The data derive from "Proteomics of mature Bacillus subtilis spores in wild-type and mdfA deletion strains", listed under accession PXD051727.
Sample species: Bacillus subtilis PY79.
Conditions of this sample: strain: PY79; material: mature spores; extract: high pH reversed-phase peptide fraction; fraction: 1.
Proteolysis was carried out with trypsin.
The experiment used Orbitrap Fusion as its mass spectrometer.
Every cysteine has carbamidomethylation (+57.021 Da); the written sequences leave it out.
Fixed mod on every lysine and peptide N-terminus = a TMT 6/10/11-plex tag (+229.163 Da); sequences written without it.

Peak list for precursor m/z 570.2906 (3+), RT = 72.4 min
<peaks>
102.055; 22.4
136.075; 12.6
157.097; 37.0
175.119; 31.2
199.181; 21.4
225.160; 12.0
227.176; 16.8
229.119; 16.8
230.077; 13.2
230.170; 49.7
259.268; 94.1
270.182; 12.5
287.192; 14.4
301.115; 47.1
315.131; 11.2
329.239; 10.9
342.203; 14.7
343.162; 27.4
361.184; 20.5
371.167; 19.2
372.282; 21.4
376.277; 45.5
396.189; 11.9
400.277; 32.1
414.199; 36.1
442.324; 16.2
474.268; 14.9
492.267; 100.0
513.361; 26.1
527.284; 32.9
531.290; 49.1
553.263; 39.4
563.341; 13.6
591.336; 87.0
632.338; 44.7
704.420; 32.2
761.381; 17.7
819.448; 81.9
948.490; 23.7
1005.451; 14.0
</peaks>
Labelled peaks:
* 175.12 = y1
* 361.18 = y3
* 474.27 = y4
* 531.29 = y5
* 632.34 = y6
* 761.38 = y7
* 1005.45 = y9
* 492.27 = b2
* 591.34 = b3
* 704.42 = b4
* 819.45 = b5
* 948.49 = b6
* 563.34 = a3
* 229.12 = int. LD
* 102.06 = imm E
* 230.17 = tag ion
First choice: FDVLDEETGLADR
Conf.: 0.99
Modifications: only the fixed ones; Protein's organism: Bacillus subtilis; Order not fixed by the main ion series: F1-D2, A11-D12